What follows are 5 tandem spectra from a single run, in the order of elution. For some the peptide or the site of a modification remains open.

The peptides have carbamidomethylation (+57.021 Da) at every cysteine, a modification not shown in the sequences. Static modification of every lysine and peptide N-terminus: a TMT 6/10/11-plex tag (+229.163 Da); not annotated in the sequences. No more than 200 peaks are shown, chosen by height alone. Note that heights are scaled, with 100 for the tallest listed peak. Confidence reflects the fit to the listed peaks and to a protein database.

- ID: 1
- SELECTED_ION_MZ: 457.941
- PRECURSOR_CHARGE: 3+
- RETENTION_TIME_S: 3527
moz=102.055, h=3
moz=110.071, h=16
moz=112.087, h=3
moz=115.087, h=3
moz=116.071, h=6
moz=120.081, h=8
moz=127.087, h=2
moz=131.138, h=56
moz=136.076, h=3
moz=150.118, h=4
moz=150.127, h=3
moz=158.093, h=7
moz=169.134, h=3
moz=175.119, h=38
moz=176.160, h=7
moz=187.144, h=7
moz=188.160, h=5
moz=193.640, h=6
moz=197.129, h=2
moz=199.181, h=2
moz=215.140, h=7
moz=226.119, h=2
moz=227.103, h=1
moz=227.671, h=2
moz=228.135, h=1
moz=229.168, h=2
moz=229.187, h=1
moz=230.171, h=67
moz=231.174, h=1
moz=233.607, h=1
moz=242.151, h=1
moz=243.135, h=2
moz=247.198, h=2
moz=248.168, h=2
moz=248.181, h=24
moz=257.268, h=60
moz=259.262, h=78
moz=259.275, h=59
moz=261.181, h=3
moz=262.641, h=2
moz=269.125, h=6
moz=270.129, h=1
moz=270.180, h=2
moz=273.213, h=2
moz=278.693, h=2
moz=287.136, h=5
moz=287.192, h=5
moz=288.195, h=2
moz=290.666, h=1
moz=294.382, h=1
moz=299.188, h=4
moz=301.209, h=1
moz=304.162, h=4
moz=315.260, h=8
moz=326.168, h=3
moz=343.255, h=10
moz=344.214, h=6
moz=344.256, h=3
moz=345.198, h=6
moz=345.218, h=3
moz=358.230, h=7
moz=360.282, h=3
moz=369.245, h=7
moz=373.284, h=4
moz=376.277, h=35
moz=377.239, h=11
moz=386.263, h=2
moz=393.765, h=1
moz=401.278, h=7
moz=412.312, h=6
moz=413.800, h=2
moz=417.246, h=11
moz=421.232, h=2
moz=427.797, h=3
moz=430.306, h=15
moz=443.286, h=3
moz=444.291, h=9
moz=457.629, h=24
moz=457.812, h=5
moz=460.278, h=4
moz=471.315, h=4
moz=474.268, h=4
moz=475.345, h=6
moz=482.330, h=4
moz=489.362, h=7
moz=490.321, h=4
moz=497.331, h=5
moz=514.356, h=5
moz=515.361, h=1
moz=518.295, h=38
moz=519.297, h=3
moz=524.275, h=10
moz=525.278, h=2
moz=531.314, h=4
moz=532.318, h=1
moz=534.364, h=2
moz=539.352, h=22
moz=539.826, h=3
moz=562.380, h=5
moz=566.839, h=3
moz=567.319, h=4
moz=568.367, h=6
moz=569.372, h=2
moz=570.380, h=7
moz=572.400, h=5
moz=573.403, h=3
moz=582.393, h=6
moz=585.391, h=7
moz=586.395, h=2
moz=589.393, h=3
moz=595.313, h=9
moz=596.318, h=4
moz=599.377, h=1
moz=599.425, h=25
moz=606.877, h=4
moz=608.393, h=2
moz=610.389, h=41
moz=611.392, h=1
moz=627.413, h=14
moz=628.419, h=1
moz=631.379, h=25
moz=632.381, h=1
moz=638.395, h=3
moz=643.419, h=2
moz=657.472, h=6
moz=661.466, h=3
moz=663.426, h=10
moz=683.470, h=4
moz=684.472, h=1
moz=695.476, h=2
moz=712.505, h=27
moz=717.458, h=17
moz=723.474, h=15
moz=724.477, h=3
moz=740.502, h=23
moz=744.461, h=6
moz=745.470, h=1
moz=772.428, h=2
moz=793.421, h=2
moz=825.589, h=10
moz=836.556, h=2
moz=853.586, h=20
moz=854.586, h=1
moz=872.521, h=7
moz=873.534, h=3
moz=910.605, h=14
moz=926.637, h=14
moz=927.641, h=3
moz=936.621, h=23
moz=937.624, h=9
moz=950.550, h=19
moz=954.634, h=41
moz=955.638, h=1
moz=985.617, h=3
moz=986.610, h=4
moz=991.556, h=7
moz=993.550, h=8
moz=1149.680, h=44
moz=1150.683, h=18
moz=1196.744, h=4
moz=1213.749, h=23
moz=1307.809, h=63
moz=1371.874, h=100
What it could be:
- FM[Oxidation]AITSVK as its M+1 isotope (85%)
- none of these (15%)
Identified fragments:
376.277: y1
475.345: y2
562.380: y3
663.426: y4
377.239: b1
524.275: b2
595.313: b3
460.278: b2-CH4SO
531.314: b3-CH4SO
567.319: a3
120.081: imm(F)
230.171: cleaved tag
131.138: reporter ion
231.174: cleaved tag M+1
525.278: b2 M+1
532.318: b3-CH4SO M+1
596.318: b3 M+1

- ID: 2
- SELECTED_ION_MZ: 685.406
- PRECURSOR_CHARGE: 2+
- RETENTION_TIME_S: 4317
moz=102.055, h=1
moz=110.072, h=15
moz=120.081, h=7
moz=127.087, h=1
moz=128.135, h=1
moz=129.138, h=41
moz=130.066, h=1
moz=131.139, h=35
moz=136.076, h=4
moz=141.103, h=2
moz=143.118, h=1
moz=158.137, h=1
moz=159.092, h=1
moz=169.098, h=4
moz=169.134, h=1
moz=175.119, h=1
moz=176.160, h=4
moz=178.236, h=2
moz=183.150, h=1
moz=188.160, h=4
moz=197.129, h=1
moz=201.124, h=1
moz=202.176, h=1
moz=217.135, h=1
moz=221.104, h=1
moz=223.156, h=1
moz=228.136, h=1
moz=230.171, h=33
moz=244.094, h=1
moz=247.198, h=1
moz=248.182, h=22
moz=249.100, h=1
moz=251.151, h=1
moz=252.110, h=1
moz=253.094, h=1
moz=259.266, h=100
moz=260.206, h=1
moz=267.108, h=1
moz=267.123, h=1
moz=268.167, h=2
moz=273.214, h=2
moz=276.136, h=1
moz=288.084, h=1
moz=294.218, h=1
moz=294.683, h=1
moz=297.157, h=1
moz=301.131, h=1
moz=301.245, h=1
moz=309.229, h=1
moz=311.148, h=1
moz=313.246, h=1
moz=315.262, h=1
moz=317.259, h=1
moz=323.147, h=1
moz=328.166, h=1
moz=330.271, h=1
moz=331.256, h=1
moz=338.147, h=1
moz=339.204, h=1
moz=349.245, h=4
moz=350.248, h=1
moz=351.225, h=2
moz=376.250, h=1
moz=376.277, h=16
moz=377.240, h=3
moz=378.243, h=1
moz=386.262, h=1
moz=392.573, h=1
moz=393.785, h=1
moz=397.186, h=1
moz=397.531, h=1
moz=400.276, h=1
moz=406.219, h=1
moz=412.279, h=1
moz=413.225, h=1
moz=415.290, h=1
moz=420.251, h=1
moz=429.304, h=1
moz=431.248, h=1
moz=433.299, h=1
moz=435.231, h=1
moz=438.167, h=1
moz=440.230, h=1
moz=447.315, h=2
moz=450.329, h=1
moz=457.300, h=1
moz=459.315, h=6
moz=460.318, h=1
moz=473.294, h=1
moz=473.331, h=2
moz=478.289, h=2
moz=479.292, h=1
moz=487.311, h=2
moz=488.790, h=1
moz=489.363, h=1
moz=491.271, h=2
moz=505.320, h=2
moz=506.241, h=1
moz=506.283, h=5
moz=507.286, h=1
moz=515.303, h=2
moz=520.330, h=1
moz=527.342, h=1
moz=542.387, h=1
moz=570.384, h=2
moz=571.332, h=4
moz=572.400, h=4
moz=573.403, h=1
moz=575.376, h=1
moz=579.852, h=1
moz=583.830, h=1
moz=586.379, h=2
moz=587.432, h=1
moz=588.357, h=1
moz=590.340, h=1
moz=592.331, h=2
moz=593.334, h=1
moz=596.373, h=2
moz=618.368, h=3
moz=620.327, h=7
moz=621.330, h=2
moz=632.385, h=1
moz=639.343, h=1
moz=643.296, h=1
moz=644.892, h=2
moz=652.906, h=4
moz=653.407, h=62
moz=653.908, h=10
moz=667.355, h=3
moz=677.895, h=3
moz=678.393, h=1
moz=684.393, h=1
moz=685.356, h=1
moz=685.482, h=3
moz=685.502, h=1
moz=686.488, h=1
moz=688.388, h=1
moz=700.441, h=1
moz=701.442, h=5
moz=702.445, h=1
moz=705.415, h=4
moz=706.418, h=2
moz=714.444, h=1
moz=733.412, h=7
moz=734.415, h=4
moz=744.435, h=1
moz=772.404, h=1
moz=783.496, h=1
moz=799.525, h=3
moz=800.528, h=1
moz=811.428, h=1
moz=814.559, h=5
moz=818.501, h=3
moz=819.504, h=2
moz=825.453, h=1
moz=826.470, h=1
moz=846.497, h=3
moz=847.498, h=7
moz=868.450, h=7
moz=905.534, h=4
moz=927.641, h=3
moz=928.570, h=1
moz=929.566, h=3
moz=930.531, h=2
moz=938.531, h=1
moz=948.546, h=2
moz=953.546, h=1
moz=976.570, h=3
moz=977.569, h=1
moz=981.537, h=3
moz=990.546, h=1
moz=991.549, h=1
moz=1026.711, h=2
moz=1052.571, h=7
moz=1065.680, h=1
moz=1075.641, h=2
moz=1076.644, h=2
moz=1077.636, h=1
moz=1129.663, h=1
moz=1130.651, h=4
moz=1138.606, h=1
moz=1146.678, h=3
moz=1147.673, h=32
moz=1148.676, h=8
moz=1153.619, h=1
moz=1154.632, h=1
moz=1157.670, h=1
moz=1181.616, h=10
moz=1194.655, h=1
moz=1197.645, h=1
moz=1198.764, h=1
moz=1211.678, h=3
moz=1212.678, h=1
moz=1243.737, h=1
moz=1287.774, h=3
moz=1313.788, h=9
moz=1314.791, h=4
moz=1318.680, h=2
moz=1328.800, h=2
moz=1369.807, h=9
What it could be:
- FENLLM[Oxidation]K as its M+1 isotope (85%)
- none of these (15%)
Identified fragments:
376.277: y1
377.240: b1
506.283: b2
620.327: b3
733.412: b4
846.497: b5
459.315: y2-CH4SO
572.400: y3-CH4SO
685.482: y4-CH4SO
799.525: y5-CH4SO
928.570: y6-CH4SO
349.245: a1
478.289: a2
592.331: a3
705.415: a4
818.501: a5
652.906: precursor-CH4SO²⁺
102.055: imm(E)
120.081: imm(F)
230.171: cleaved tag
128.135: reporter ion
129.138: reporter ion
131.139: reporter ion
350.248: a1 M+1
378.243: b1 M+1
460.318: y2-CH4SO M+1
479.292: a2 M+1
507.286: b2 M+1
573.403: y3-CH4SO M+1
593.334: a3 M+1
621.330: b3 M+1
653.407: precursor-CH4SO²⁺ M+1
653.908: precursor-CH4SO²⁺ M+2
686.488: y4-CH4SO M+1
706.418: a4 M+1
734.415: b4 M+1
800.528: y5-CH4SO M+1
819.504: a5 M+1
847.498: b5 M+1
929.566: y6-CH4SO M+1

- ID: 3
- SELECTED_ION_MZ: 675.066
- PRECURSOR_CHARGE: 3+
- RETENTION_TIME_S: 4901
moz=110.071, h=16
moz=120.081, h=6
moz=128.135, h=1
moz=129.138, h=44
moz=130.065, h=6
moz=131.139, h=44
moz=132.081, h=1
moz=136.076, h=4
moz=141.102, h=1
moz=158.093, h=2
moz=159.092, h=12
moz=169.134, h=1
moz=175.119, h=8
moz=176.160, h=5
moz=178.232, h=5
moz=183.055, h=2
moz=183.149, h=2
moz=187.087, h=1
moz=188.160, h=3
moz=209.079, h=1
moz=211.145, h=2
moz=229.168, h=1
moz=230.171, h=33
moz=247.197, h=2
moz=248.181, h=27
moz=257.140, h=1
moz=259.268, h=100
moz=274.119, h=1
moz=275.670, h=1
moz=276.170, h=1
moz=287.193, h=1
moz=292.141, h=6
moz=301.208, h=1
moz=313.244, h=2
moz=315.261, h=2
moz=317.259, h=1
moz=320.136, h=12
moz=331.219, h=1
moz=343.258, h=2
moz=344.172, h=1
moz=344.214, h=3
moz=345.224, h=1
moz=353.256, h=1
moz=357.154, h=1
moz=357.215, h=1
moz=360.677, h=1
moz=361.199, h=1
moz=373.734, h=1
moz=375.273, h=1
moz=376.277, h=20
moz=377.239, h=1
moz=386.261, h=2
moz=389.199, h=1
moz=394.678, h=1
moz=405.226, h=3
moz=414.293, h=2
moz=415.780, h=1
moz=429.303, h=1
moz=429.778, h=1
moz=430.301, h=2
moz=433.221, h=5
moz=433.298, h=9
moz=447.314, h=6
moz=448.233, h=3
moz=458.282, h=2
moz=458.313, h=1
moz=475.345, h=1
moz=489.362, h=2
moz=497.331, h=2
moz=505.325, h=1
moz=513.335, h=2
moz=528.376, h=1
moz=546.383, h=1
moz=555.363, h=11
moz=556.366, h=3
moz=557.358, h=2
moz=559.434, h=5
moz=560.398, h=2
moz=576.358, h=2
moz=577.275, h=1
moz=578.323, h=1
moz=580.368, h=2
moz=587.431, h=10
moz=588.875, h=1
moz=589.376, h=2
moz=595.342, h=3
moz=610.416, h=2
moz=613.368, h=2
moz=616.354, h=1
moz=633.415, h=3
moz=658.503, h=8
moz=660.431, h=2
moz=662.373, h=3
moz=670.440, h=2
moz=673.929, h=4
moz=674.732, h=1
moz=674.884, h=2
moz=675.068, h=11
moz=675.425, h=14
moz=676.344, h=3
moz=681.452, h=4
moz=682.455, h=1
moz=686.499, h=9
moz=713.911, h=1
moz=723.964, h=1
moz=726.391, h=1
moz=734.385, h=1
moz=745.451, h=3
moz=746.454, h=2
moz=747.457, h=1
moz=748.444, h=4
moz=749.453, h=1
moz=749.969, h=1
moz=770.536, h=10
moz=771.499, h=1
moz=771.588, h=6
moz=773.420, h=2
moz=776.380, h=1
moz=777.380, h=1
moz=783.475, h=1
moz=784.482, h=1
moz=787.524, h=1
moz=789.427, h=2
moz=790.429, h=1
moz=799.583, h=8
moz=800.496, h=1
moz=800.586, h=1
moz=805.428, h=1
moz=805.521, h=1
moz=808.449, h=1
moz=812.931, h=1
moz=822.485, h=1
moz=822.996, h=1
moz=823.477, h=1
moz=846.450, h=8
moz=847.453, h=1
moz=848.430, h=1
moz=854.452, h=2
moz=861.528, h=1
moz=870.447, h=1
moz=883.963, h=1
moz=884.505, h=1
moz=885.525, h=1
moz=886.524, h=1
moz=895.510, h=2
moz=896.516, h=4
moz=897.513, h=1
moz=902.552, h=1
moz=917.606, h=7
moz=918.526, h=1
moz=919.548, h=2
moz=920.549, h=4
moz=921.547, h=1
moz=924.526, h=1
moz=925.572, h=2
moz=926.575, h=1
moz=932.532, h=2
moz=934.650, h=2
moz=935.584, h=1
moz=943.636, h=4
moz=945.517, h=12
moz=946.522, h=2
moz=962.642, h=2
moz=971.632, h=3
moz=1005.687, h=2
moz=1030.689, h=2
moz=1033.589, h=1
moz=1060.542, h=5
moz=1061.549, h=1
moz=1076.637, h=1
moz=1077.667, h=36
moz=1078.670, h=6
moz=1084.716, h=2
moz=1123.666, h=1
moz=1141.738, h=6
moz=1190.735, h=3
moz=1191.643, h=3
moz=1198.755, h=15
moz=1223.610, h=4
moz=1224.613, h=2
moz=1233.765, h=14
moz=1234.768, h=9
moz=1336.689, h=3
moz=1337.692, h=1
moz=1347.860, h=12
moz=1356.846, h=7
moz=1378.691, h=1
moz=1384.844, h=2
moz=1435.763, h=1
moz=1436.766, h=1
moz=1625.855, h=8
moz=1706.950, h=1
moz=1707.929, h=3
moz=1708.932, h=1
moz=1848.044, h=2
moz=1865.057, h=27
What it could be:
- KVLYDVGLVESWR as its M+1 isotope (99%)
Identified fragments:
175.119: y1
361.199: y2
448.233: y3
577.275: y4
789.427: y6
846.450: y7
945.517: y8
1060.542: y9
1223.610: y10
1336.689: y11
1435.763: y12
587.431: b1
686.499: b2
799.583: b3
962.642: b4
1077.667: b5
588.875: b6²⁺
1233.765: b7
158.093: y1-NH3
344.172: y2-NH3
580.368: b6-NH3²⁺
822.485: b11-H2O²⁺
559.434: a1
658.503: a2
771.588: a3
934.650: a4
674.732: precursor³⁺
136.076: imm(Y)
159.092: imm(W)
230.171: cleaved tag
128.135: reporter ion
129.138: reporter ion
131.139: reporter ion
589.376: b6²⁺ M+1
675.068: precursor³⁺ M+1
790.429: y6 M+1
800.586: b3 M+1
847.453: y7 M+1
946.522: y8 M+1
1061.549: y9 M+1
1078.670: b5 M+1
1224.613: y10 M+1
1234.768: b7 M+1
1337.692: y11 M+1
1436.766: y12 M+1

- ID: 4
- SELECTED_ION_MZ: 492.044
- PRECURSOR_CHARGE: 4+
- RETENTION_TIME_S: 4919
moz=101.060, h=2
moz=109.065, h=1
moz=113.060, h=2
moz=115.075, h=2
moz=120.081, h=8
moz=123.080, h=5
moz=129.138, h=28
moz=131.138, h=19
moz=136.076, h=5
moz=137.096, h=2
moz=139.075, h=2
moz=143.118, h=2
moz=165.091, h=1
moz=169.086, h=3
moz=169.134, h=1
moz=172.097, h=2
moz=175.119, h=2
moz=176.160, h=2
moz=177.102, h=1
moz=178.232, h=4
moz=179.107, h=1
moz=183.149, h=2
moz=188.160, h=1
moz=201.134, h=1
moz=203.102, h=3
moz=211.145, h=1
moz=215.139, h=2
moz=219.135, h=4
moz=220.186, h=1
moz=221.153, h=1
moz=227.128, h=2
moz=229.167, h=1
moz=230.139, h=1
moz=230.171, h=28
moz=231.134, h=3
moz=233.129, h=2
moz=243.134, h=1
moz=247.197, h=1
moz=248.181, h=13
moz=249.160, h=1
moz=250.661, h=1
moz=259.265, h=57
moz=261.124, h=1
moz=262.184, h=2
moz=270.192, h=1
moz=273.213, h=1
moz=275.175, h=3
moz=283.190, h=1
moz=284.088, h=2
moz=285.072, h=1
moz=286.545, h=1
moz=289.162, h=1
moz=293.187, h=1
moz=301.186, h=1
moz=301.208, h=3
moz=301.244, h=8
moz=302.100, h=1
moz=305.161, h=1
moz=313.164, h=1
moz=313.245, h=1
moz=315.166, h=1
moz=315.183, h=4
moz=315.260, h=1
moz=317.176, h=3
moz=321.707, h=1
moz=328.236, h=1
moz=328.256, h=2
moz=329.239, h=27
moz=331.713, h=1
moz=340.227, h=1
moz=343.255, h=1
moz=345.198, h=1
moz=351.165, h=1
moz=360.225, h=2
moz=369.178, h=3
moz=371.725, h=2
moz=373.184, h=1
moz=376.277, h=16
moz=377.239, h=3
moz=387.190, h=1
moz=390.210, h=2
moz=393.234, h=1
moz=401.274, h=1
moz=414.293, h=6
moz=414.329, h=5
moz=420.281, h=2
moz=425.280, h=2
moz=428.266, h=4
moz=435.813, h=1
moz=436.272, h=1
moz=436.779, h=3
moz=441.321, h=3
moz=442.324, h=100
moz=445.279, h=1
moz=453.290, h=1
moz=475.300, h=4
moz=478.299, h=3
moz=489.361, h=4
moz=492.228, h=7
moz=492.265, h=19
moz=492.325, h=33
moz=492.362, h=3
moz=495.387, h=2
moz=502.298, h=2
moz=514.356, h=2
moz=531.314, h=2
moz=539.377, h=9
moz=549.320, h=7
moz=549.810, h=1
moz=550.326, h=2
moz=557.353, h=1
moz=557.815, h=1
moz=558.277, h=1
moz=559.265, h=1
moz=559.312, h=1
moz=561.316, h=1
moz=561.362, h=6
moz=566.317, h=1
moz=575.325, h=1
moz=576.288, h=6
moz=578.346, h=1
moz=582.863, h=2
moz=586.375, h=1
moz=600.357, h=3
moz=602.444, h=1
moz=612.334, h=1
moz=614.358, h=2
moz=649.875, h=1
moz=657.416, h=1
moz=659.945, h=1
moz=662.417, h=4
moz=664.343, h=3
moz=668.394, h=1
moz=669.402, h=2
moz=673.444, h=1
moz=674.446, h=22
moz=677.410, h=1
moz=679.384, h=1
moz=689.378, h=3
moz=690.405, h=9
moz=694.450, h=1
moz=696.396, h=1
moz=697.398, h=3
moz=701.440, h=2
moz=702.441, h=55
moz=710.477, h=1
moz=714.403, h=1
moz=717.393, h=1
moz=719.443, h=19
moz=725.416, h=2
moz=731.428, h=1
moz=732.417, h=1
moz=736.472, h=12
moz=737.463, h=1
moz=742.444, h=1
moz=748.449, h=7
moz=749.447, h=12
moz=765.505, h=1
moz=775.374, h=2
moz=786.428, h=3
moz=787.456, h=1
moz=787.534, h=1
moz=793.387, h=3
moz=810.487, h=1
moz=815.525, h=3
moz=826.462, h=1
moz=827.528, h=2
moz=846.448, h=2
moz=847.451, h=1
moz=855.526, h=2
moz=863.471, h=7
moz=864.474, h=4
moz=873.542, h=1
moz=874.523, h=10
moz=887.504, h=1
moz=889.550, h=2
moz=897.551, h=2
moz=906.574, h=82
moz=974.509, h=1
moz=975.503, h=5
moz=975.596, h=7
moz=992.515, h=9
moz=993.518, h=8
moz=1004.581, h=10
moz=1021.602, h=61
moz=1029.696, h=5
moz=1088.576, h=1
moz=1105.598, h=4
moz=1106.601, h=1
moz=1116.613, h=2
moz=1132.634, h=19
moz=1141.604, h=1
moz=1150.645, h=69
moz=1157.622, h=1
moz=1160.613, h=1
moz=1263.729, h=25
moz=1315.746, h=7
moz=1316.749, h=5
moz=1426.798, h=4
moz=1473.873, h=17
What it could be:
- VLPYLEN[Deamidated]GIGFRK (99%)
Identified fragments:
376.277: y1
340.227: y3²⁺
736.472: y4
425.280: y5²⁺
906.574: y6
1021.602: y7
1150.645: y8
1263.729: y9
1426.798: y10
329.239: b1
442.324: b2
539.377: b3
702.441: b4
815.525: b5
1116.613: b8
662.417: y3-NH3
331.713: y3-NH3²⁺
719.443: y4-NH3
360.225: y4-NH3²⁺
889.550: y6-NH3
445.279: y6-NH3²⁺
1004.581: y7-NH3
1132.634: y8-H2O
301.244: a1
414.329: a2
674.446: a4
787.534: a5
183.149: LP-CO internal
211.145: LP internal
215.139: LE-CO internal
233.129: PY-CO internal
243.134: LE internal
261.124: PY internal
284.088: EN[Deamidated]G-H2O internal
302.100: EN[Deamidated]G internal
120.081: imm(F)
136.076: imm(Y)
230.171: cleaved tag
129.138: reporter ion
131.138: reporter ion

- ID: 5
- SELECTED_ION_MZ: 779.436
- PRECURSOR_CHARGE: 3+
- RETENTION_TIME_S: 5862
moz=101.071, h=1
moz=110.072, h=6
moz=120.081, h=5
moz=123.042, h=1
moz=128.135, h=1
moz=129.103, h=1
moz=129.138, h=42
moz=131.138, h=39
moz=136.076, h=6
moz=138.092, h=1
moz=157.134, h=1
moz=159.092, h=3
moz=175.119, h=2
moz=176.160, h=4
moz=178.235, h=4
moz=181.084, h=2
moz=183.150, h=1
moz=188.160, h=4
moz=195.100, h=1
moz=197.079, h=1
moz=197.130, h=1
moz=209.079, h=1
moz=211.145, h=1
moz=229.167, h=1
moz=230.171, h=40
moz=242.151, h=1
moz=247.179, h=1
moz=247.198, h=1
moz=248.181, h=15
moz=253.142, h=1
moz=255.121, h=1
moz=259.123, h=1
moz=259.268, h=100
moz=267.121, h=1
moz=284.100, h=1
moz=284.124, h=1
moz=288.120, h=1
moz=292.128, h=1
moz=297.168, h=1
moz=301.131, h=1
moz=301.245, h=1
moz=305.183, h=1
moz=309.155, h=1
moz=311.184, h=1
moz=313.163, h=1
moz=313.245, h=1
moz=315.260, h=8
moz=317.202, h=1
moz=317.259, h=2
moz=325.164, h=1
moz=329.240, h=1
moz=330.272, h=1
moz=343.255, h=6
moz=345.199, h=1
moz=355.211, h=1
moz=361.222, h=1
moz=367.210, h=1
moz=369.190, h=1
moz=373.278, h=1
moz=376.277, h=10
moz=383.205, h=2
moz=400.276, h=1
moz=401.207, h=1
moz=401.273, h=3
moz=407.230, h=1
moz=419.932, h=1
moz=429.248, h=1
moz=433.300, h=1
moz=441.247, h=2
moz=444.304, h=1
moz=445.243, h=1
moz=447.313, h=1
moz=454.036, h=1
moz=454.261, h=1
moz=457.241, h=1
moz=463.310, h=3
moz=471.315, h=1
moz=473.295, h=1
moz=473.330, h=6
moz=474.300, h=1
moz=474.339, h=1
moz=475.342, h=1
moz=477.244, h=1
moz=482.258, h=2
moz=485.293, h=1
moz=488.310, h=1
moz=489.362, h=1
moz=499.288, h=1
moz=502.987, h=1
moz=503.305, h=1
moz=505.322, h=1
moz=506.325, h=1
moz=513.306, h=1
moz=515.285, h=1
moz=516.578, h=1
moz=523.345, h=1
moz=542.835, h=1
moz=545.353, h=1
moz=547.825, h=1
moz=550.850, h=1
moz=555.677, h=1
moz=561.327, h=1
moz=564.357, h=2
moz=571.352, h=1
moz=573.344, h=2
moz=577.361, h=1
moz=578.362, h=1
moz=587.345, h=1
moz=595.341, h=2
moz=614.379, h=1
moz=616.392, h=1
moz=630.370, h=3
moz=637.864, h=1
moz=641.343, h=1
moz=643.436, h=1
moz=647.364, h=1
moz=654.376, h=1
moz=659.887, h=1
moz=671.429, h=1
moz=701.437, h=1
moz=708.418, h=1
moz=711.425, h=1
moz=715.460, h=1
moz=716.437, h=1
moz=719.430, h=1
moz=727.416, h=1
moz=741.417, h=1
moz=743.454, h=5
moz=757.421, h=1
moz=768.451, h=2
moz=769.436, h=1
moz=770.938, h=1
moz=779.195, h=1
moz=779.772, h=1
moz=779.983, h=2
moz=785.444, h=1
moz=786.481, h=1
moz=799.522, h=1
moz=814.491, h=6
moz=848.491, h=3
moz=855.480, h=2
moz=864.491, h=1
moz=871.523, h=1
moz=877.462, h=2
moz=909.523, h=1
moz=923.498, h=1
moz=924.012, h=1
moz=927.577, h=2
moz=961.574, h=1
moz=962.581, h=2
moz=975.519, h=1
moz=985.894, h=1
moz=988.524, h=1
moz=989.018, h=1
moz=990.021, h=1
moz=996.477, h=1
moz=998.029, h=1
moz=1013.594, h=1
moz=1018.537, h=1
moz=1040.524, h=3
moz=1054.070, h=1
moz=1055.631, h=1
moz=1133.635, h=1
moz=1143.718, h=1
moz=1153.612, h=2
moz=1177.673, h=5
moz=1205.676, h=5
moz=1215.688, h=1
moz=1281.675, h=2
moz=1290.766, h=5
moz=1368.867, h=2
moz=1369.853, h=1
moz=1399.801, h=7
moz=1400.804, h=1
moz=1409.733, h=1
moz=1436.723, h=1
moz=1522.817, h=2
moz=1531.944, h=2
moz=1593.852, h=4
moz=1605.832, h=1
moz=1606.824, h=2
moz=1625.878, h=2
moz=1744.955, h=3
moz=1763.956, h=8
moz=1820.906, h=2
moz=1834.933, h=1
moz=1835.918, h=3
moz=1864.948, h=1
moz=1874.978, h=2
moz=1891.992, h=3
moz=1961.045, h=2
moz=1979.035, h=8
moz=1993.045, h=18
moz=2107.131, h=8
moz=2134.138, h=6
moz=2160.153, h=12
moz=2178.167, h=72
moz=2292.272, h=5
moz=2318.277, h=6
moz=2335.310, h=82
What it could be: unknown

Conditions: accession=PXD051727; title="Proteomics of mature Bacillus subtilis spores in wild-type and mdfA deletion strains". The sample was obtained from Bacillus subtilis PY79. The sample was digested using trypsin. Spectra from Orbitrap Fusion.